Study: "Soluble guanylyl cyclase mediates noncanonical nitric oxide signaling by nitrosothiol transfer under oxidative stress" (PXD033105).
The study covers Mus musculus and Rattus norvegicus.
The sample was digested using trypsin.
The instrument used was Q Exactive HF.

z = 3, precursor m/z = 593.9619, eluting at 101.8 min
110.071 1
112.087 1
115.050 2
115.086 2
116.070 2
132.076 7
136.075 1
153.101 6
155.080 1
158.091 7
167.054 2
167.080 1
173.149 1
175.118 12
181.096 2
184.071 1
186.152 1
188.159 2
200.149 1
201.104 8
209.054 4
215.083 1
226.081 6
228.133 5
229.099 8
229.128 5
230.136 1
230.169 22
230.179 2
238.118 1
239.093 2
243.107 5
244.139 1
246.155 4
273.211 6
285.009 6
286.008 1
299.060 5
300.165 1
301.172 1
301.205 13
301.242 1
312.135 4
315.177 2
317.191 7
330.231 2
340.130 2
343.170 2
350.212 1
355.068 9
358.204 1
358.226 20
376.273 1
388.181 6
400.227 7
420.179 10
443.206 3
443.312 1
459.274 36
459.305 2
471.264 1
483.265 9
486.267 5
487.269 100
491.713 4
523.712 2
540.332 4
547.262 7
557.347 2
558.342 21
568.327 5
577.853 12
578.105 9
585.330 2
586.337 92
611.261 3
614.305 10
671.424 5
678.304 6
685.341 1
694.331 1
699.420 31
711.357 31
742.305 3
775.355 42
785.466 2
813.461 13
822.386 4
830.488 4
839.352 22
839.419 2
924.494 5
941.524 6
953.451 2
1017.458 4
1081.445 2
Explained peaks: 112.087 [R-NH3 immonium]; 158.091 [y1-NH3]; 175.118 [y1]; 201.104 [internal PM-CO]; 228.133 [internal IN]; 229.099 [internal PM]; 229.128 [y2-NH3]; 230.169 [tag ion]; 243.107 [internal NQ]; 246.155 [y2]; 273.211 [a1]; 300.165 [y3-NH3]; 301.205 [b1]; 317.191 [y3]; 330.231 [a2]; 358.226 [b2]; 388.181 [y7-CH4SO++]; 400.227 [y4-CH4SO]; 420.179 [y7++]; 459.274 [a3]; 487.269 [b3]; 547.262 [y5-CH4SO]; 558.342 [a4]; 568.327 [b4-H2O]; 586.337 [b4]; 611.261 [y5]; 671.424 [a5]; 678.304 [y6-CH4SO]; 699.420 [b5]; 742.305 [y6]; 775.355 [y7-CH4SO]; 785.466 [a6]; 813.461 [b6]; 839.352 [y7]; 924.494 [b7-NH3]; 941.524 [b7]; 1017.458 [y9-CH4SO]; 1081.445 [y9]
Peptide call: (+229.16)-AGEVINQPMM(+15.99)M(+15.99)AAR - medium; alternatively (+229.16)-AGEVINQPM(+15.99)M(+15.99)MAAR - very low; alternatively (+229.16)-AGEVINQPM(+15.99)MM(+15.99)AAR - very low
Measured neutral mass: 1778.864 Da